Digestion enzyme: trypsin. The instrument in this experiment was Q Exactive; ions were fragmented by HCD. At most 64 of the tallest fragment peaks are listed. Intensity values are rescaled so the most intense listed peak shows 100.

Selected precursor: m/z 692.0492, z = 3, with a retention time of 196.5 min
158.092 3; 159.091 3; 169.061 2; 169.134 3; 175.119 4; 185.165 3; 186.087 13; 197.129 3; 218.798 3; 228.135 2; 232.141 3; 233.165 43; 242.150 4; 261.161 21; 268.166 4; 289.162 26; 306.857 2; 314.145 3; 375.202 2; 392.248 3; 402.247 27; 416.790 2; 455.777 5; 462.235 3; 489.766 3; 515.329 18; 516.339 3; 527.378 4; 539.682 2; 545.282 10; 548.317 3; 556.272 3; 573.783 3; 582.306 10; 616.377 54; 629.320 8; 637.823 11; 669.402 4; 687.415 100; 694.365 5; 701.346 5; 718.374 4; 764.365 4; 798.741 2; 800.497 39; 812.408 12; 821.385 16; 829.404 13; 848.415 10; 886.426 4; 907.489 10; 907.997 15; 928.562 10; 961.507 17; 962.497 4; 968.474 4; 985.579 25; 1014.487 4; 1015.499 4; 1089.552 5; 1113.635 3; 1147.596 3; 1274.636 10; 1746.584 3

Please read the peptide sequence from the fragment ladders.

Converting the precursor at m/z 692.0492 (3+) to neutral mass gives 2073.126 Da.

With water plus a proton (19.018) as the starting point, the y ladder from the C-terminus reads:
y1 175.119: +156.101 = R
y2 232.141: +57.022 = G
y3 289.162: +57.021 = G
y4 402.247: +113.085 = L/I
y5 515.329: +113.082 = L/I
y6 616.377: +101.048 = T
y7 687.415: +71.038 = A
y8 800.497: +113.082 = L/I
y9 928.562: +128.065 = Q
y10 985.579: +57.017 = G
y11 1113.635: +128.056 = Q
The whole peptide (MH+) lies 960.50 above the last y ion, matching a gap of unknown composition

b series, N-terminal end first, starting from the mass of a proton (1.007):
b2 261.161: +260.154 = a gap (could be F + L/I, in either order)
b3 375.202: +114.041 = N
b4 462.235: +87.033 = S
b 848.415: +386.180 = a gap of unknown composition
b 961.507: +113.092 = L/I
b 1089.552: +128.045 = Q
b 1274.636: +185.084 = a gap (could be A + N, or G + Q, in either order)

What the steps support is {260.154}NS{386.180}LQGQLATLLGGR; they leave the rest open. I and L are not distinguished.

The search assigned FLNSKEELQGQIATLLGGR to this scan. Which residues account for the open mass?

The gap of 260.154 is FL, calculated 260.152.
The gap of 386.180 is KEE, calculated 386.180.
The peptide's calculated mass is 2073.122 Da.

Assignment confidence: 99%
Matched peaks:
| m/z | ion |
|---|---|
| 175.12 | y1 |
| 232.14 | y2 |
| 289.16 | y3 |
| 402.25 | y4 |
| 515.33 | y5 |
| 616.38 | y6 |
| 687.42 | y7 |
| 800.50 | y8 |
| 928.56 | y9 |
| 985.58 | y10 |
| 1113.64 | y11 |
| 907.49 | y17 2+ |
| 261.16 | b2 |
| 375.20 | b3 |
| 462.24 | b4 |
| 848.42 | b7 |
| 961.51 | b8 |
| 1089.55 | b9 |
| 545.28 | b9 2+ |
| 1274.64 | b11 |
| 637.82 | b11 2+ |
| 694.37 | b12 2+ |
| 158.09 | y1-NH3 |
| 669.40 | y7-H2O |
| 455.78 | y9-H2O 2+ |
| 548.32 | y11-H2O 2+ |
| 233.17 | a2 |
| 186.09 | int. QG |
| 228.14 | int. LN |
| 242.15 | int. LQ |
| 314.15 | int. QGQ |
| 908.00 | y17 2+ M+1 |